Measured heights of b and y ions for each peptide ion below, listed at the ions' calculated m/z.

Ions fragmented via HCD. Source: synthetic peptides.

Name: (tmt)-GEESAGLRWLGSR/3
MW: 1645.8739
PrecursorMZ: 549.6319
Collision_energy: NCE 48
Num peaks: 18
175.119 999 y1
262.151 100 y2
287.192 210 b1
319.172 450 y3
416.234 719 b2
432.257 460 y4
508.293 30 y9^2+
515.280 210 b8^2+
545.277 639 b3
551.809 70 y10^2+
608.320 50 b9^2+
616.331 60 y11^2+
618.336 420 y5
632.309 500 b4
703.346 240 b5
736.888 30 b12^2+
760.367 440 b6
873.452 90 b7

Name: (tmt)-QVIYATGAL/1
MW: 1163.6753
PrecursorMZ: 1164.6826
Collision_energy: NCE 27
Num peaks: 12
358.229 310 b1
361.208 20 y4
432.245 10 y5
457.297 609 b2
570.381 999 b3
595.309 20 y6
708.393 10 y7
733.445 769 b4
804.482 809 b5
905.529 559 b6
962.551 270 b7
1033.588 500 b8

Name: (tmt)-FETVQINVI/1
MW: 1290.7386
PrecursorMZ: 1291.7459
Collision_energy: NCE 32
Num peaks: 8
377.239 110 b1
506.281 290 b2
607.329 380 b3
706.397 450 b4
834.456 999 b5
947.540 330 b6
1061.583 380 b7
1160.651 180 b8

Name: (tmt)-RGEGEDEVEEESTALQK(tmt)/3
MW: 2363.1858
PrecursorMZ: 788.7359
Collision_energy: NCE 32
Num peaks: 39
252.671 50 y2^2+
286.671 40 b3^2+
309.213 60 y3^2+
344.731 10 y4^2+
376.276 669 y1
379.703 70 b5^2+
386.271 40 b1
395.255 20 y5^2+
437.217 769 b6^2+
501.738 480 b7^2+
504.334 999 y2
551.272 280 b8^2+
572.335 40 b3
615.794 639 b9^2+
617.418 809 y3
680.315 689 b10^2+
688.456 609 y4
744.836 839 b11^2+
758.399 30 b5
788.352 410 b12^2+
838.876 330 b13^2+
873.426 190 b6
874.395 450 b14^2+
876.535 430 y6
930.937 170 b15^2+
994.966 100 b16^2+
1002.469 150 b7
1005.578 200 y7
1101.537 100 b8
1134.620 140 y8
1230.580 110 b9
1263.663 90 y9
1359.623 70 b10
1362.731 20 y10
1488.665 80 b11
1491.774 50 y11
1575.697 30 b12
1676.745 10 b13
1747.782 20 b14

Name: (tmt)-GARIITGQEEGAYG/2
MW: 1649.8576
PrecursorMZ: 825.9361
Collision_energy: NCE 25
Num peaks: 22
239.103 230 y2
310.140 20 y3
496.204 20 y5
513.817 30 b8^2+
514.330 40 b3
578.338 130 b9^2+
625.246 10 y6
627.414 10 b4
642.859 320 b10^2+
671.370 340 b11^2+
706.888 999 b12^2+
740.498 50 b5
753.305 10 y7
788.420 719 b13^2+
810.326 10 y8
841.546 40 b6
911.374 20 y9
1026.626 30 b8
1155.668 40 b9
1284.711 40 b10
1341.732 20 b11
1412.770 60 b12

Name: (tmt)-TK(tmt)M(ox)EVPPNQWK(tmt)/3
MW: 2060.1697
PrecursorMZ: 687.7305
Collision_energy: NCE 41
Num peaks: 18
331.218 64 b1
344.742 128 b2^2+
376.276 978 y1
418.259 85 b3^2+
482.781 872 b4^2+
499.785 808 y6^2+
532.315 213 b5^2+
562.355 850 y2
580.841 42 b6^2+
687.358 404 y9^2+
690.414 361 y3
804.457 446 y4
835.511 21 b3
901.509 978 y5
964.554 213 b4
998.562 999 y6
1063.622 85 b5
1097.630 64 y7

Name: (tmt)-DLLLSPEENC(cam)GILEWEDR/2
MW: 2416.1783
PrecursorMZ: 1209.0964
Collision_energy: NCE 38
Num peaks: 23
175.119 340 y1
290.146 150 y2
345.197 789 b1
419.188 40 y3
458.281 839 b2
571.365 999 b3
605.268 240 y4
684.449 539 b4
734.310 60 y5
771.481 340 b5
847.394 80 y6
960.479 20 y7
997.577 30 b7
1017.500 50 y8
1126.619 20 b8
1177.531 30 y9
1240.662 10 b9
1291.574 60 y10
1420.616 40 y11
1457.714 20 b11
1646.712 110 y13
1733.744 70 y14
1846.828 30 y15

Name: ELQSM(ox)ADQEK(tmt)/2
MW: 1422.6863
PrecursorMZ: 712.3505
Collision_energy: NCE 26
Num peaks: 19
243.134 60 b2
371.193 230 b3
376.276 649 y1
458.225 80 b4
483.742 120 y6^2+
505.318 500 y2
527.258 240 y7^2+
591.287 450 y8^2+
605.260 90 b5
633.377 500 y3
647.829 60 y9^2+
676.297 60 b6
748.404 709 y4
791.324 80 b7
819.441 999 y5
966.476 350 y6
1048.425 50 b9
1053.508 829 y7
1181.567 80 y8

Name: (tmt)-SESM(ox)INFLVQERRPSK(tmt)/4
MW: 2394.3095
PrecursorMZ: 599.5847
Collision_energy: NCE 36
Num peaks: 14
291.526 999 y5^3+
376.276 77 y1
436.785 154 y5^2+
446.245 77 b2
533.277 230 b3
534.981 77 y11^3+
560.361 307 y3
565.336 77 y7^2+
572.675 77 y12^3+
614.870 230 y8^2+
671.412 154 y9^2+
680.312 307 b4
744.946 154 y10^2+
801.968 154 y11^2+

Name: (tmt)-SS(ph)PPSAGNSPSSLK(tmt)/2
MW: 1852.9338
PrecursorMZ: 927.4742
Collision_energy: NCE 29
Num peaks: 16
317.202 100 b1
376.276 280 y1
484.201 639 b2
489.360 50 y2
576.392 40 y3
685.878 260 y12^2+
760.477 200 y5
836.375 50 b6
847.509 100 y6
961.552 40 y7
1007.440 40 b8
1018.573 110 y8
1089.610 60 y9
1176.642 50 y10
1273.695 70 y11
1370.748 999 y12

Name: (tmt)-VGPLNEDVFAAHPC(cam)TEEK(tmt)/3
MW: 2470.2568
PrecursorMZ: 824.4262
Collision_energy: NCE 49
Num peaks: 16
329.239 500 b1
376.276 270 y1
386.260 809 b2
483.313 70 b3
505.318 170 y2
596.397 430 b4
634.361 80 y3
710.440 300 b5
735.409 100 y4
839.482 110 b6
895.439 70 y5
954.509 999 b7
992.492 80 y6
1053.578 120 b8
1200.646 50 b9
1271.683 10 b10